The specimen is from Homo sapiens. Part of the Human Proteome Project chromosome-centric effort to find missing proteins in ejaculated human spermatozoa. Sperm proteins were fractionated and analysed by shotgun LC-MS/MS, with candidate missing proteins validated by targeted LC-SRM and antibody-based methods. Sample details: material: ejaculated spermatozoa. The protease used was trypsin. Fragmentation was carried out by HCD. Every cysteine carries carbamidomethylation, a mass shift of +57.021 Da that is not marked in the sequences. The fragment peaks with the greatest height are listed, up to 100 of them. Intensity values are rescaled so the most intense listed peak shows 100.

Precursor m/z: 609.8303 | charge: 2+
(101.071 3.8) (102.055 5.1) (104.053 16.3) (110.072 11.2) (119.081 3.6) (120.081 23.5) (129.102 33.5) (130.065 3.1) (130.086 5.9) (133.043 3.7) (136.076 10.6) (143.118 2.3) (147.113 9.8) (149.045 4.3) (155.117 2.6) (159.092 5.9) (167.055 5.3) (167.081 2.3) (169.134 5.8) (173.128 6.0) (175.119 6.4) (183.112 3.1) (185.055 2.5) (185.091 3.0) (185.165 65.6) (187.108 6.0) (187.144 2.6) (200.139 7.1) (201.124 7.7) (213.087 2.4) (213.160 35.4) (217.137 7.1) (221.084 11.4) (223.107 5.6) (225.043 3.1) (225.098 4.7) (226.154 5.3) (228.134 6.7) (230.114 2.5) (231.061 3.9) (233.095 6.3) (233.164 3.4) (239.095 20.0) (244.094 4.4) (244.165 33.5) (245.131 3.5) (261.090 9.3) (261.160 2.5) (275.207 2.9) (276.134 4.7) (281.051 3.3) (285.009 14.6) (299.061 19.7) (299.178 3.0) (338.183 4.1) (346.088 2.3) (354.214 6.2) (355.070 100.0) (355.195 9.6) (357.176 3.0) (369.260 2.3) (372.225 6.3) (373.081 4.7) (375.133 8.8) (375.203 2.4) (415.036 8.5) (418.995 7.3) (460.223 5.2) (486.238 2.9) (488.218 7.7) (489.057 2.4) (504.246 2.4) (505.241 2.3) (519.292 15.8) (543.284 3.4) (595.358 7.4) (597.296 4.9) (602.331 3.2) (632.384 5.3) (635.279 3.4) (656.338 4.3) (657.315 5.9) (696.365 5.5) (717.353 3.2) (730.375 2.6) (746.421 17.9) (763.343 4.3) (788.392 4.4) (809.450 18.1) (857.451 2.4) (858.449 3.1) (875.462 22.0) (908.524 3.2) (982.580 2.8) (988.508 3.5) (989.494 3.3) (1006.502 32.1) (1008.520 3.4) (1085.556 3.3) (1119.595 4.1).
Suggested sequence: VLMENIFQPK
Assignment confidence: 99%
Mods: none
Bonds covered: 8 of 9
Order not fixed by the main ion series: N5-I6
What each peak is: 147.113: y1, 244.165: y2, 372.225: y3, 519.292: y4, 746.421: y6, 875.462: y7, 1006.502: y8, 1119.595: y9, 213.160: b2, 129.102: y1-H2O, 130.086: y1-NH3, 226.154: y2-H2O, 354.214: y3-H2O, 355.195: y3-NH3, 857.451: y7-H2O, 185.165: a2, 357.176: internal-ENI, 375.133: internal-MEN, 375.203: internal-NIF, 488.218: internal-LMEN, 504.246: internal-ENIF, 101.071: imm. Q, 102.055: imm. E, 104.053: imm. M, 120.081: imm. F